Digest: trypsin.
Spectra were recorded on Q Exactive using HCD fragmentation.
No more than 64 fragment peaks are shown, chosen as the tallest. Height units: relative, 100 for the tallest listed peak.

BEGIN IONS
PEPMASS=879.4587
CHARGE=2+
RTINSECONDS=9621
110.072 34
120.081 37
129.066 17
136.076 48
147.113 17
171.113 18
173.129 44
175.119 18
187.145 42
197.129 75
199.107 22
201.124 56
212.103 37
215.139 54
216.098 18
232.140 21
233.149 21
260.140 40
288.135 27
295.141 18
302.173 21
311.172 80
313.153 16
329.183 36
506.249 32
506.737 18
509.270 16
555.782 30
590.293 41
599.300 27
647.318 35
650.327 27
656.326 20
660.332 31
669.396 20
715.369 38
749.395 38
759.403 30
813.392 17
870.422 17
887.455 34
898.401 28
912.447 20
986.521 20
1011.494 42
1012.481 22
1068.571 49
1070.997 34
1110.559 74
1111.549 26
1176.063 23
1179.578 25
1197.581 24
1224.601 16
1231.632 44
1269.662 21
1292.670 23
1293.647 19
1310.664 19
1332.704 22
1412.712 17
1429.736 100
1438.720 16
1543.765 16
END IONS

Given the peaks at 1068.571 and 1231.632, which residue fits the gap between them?
The spacing of 163.061 matches tyrosine (Y), whose residue mass is 163.063.

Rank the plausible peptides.
LTNPTYGDLNHLVSLT (prob. 99%)

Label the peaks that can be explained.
[(110.072, "imm. H"), (136.076, "imm. Y"), (187.145, "a2+"), (197.129, "b2-H2O+"), (215.139, "b2+"), (233.149, "y2+"), (295.141, "int TNP-H2O"), (302.173, "y3-H2O+"), (311.172, "b3-H2O+"), (313.153, "int TNP"), (329.183, "b3+"), (509.270, "b5-H2O+"), (669.396, "y6+"), (715.369, "y13++"), (1068.571, "y10+"), (1231.632, "y11+"), (1412.712, "y13-NH3+"), (1429.736, "y13+"), (1438.720, "b13+"), (1543.765, "y14+")]